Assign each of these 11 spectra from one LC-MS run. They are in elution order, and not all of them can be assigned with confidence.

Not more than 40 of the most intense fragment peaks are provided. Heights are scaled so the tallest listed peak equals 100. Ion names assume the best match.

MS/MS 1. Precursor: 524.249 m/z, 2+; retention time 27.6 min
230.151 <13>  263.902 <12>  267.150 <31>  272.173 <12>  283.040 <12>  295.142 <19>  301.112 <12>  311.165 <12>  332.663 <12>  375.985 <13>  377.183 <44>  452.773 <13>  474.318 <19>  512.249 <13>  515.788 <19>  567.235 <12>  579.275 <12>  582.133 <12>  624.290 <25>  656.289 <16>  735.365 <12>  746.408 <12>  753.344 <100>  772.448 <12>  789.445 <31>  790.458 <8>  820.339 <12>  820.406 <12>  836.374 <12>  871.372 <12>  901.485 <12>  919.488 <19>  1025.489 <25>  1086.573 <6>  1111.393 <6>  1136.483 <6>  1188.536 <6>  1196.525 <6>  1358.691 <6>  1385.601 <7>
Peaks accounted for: 267.15: a2; 295.14: b2; 377.18: y7^2; 656.29: y6; 753.34: y7
Interpretation: FFPAGDEHK
Certainty: 0.80

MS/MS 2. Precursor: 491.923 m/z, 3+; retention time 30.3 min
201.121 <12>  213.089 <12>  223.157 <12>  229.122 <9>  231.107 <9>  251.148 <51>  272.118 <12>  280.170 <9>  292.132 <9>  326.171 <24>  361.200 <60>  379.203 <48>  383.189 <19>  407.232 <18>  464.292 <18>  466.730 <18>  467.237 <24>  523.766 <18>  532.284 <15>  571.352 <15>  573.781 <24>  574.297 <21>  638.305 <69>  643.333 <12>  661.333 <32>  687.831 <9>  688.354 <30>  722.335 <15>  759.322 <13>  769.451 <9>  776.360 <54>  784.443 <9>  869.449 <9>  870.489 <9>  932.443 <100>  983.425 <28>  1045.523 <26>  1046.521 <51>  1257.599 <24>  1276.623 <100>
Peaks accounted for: 466.73: y8^2; 532.28: y4; 573.78: y10^2; 638.31: y11^2; 661.33: y5; 759.32: y6-NH3; 776.36: y6; 932.44: y8; 1045.52: y9; 1257.60: y11-H2O
Interpretation: VVETLGVDENKDR
Certainty: 0.99

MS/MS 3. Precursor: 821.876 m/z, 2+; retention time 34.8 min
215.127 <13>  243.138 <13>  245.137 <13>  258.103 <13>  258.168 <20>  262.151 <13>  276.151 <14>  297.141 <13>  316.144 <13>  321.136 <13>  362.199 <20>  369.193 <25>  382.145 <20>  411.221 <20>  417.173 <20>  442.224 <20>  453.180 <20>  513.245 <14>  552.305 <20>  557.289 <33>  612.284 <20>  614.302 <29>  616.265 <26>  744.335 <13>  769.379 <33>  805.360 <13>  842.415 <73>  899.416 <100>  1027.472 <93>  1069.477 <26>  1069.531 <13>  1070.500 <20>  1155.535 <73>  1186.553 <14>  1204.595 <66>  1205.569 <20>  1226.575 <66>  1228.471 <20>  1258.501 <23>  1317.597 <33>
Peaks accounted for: 417.17: b5; 442.22: y4-H2O; 557.29: y5; 614.30: y6; 616.27: b7; 744.34: b8; 842.42: y8; 899.42: y9; 1027.47: y10; 1155.54: y11; 1226.58: y12
Interpretation: SSGGQAQQGPMGPMGPR
Certainty: 0.90

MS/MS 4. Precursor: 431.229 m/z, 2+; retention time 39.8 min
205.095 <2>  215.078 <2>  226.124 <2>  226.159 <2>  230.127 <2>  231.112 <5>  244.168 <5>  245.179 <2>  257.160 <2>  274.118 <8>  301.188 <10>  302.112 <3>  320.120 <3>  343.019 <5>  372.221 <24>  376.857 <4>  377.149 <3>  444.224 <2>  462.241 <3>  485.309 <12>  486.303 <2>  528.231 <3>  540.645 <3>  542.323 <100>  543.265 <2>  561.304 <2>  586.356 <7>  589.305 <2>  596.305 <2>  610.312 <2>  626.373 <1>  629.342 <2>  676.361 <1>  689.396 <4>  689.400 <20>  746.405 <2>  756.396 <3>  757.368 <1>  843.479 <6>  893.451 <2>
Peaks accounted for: 244.17: y2; 301.19: y3; 302.11: b3-H2O; 320.12: b3; 372.22: y4; 377.15: b4; 485.31: y5; 542.32: y6; 543.27: b6-H2O; 689.40: y7; 746.41: y8
Interpretation: DGFGIAGPK
Certainty: 0.99

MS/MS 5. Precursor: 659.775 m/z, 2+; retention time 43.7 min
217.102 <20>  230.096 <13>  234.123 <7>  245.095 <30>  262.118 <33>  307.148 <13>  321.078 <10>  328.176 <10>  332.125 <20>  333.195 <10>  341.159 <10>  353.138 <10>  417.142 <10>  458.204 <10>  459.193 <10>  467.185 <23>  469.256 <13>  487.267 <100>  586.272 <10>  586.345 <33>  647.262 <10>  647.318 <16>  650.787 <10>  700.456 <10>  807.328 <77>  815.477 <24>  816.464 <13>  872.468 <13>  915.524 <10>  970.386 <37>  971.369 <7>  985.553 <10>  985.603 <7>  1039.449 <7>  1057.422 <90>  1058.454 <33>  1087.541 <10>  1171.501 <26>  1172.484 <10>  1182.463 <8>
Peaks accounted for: 234.12: a2; 245.10: b2-NH3; 262.12: b2; 332.13: b3-NH3; 333.20: y2; 341.16: int PGW; 469.26: y4-H2O; 487.27: y4; 807.33: y6; 970.39: y7; 1057.42: y8
Interpretation: FNSYC(+57.02)C(+57.02)PGWK
Certainty: 0.99
Protein match: Fibrillin 1 (FBN1, A0A8K9X9E6) | Protein's organism: Oncorhynchus mykiss

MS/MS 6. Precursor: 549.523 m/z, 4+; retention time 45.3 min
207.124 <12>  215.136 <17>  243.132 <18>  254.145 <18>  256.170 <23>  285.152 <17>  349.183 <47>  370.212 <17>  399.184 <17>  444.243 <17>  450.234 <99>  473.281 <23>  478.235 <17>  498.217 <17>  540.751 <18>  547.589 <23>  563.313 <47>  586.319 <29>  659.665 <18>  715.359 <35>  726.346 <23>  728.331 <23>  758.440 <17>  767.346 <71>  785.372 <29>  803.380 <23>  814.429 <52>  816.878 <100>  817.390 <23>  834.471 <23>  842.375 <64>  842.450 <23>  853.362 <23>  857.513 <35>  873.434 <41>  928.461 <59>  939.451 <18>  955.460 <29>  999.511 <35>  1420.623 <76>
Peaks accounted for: 243.13: int EI; 349.18: y3; 444.24: y8-NH3^2; 450.23: y4; 563.31: y5; 728.33: b6; 758.44: y7-NH3; 767.35: b12^2; 816.88: b13^2; 873.43: b14^2; 1420.62: b11
Interpretation: NVRNEDDEYREIVLTSSR
Certainty: 0.90
Protein match: NAD(P)(+)--arginine ADP-ribosyltransferase (A0A8C7PJB5) | Protein's organism: Oncorhynchus mykiss

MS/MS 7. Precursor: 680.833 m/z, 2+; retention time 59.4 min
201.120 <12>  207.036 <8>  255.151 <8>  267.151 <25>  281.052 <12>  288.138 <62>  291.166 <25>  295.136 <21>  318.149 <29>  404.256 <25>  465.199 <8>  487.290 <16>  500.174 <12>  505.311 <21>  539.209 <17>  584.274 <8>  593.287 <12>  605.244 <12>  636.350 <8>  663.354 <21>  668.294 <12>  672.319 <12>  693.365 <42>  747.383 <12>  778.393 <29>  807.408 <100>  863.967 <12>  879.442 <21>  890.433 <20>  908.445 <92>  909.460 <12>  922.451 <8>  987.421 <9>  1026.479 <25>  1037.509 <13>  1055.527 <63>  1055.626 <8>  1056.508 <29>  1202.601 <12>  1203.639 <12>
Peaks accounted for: 288.14: b3-H2O; 291.17: y3; 404.26: y4; 487.29: y5-H2O; 505.31: y5; 593.29: y11-NH3^2; 636.35: y6; 668.29: b6; 672.32: prec-NH3^2; 693.37: y7; 807.41: y8; 890.43: y9-H2O; 908.45: y9; 1037.51: y10-H2O; 1055.53: y10; 1202.60: y11
Interpretation: ASFFTNGMTLGSK
Certainty: 0.99

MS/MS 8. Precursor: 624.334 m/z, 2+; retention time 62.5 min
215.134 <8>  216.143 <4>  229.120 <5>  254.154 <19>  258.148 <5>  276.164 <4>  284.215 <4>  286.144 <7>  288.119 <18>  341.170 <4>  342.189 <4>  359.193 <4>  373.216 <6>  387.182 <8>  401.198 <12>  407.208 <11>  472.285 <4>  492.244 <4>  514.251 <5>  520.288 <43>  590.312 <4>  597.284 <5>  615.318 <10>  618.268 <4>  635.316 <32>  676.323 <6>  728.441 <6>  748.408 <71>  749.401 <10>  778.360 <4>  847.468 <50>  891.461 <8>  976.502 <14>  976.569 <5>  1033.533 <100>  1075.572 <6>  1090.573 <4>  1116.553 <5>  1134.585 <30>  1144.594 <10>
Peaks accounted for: 254.15: b3-H2O; 276.16: y2; 288.12: int TGE; 401.20: b4; 407.21: y3; 520.29: y4; 635.32: y5; 748.41: y6; 847.47: y7; 976.50: y8; 1033.53: y9; 1116.55: y10-H2O; 1134.59: y10
Interpretation: LTGEVLDIMTR
Certainty: 0.99

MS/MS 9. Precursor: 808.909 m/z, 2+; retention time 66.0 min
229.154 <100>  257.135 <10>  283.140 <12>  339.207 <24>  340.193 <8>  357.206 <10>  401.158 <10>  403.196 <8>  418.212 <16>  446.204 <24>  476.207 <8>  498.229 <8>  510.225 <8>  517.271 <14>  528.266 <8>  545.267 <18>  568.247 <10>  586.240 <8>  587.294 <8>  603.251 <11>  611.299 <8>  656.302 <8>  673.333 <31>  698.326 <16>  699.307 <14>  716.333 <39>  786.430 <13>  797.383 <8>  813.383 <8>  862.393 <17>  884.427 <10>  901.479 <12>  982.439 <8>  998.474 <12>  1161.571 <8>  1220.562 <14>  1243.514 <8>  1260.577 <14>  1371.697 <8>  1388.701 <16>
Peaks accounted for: 229.15: y2; 283.14: int PAN; 340.19: y3-NH3; 446.20: int PANY; 545.27: int PANYV; 586.24: b6-NH3; 603.25: b6; 673.33: int PANYVQ; 698.33: b7-H2O; 699.31: b7-NH3; 716.33: b7; 813.38: b8; 884.43: b9; 901.48: y8; 998.47: b10
Interpretation: TGQQGMLPANYVQPL
Certainty: 0.90

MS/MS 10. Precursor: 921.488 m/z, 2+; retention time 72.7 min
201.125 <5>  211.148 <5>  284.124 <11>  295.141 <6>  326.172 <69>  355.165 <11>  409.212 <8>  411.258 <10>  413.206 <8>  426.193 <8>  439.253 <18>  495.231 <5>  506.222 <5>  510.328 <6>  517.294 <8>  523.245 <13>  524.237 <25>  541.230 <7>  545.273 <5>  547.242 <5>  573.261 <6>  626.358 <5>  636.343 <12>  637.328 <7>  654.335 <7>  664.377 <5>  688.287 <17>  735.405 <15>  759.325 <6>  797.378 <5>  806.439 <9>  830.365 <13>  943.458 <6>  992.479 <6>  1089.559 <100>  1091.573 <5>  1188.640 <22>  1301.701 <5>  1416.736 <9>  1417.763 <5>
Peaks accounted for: 284.12: int PGE; 295.14: b3-H2O; 326.17: int PID; 409.21: b4-NH3; 413.21: int SPID; 439.25: int PIDI; 517.29: y5; 523.25: b5-H2O; 524.24: b5-NH3; 545.27: y11^2; 636.34: b6-H2O; 637.33: b6-NH3; 654.34: b6; 664.38: y6; 735.41: y7; 806.44: y8; 1089.56: y11; 1188.64: y12; 1301.70: y13; 1416.74: y14
Interpretation: QSPIDIVPGEAAFDAALK
Certainty: 0.90

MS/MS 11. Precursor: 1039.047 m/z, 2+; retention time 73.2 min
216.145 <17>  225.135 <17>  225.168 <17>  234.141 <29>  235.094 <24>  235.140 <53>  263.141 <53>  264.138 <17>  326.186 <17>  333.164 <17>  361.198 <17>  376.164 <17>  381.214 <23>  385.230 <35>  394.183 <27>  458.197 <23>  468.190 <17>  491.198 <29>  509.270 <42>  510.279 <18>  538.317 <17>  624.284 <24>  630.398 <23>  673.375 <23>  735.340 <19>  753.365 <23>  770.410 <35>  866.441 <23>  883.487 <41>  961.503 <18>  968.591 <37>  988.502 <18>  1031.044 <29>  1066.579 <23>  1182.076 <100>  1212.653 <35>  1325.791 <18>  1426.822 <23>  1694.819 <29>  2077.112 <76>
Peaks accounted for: 234.14: y2; 381.21: y3; 509.27: y5; 624.28: y6; 735.34: y7-NH3; 770.41: b7; 883.49: b8; 1066.58: b10-NH3; 1212.65: b11
Interpretation: RIDLTGNLISEIQDGAFSK
Certainty: 0.90

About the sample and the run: The origin of the sample is Oncorhynchus mykiss. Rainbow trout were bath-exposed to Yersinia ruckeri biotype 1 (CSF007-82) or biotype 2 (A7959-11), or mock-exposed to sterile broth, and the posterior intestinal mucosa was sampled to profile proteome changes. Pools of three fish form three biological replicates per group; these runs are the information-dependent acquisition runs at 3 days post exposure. Posterior intestinal mucosa scraped, pooled from 3 fish, lysed in urea/thiourea/CHAPS buffer, FASP digestion with trypsin/Lys-C, iRT peptides spiked; microflow C18 LC on TripleTOF 5600+, information-dependent acquisition (Top-40) for library, SWATH for quantification. The sample: material: posterior intestinal mucosa; treatment: mock exposure (sterile tryptic soya broth); time: 3 days post exposure; extract: FASP tryptic digest. Proteins were cut into peptides with trypsin. Recorded on TripleTOF 5600.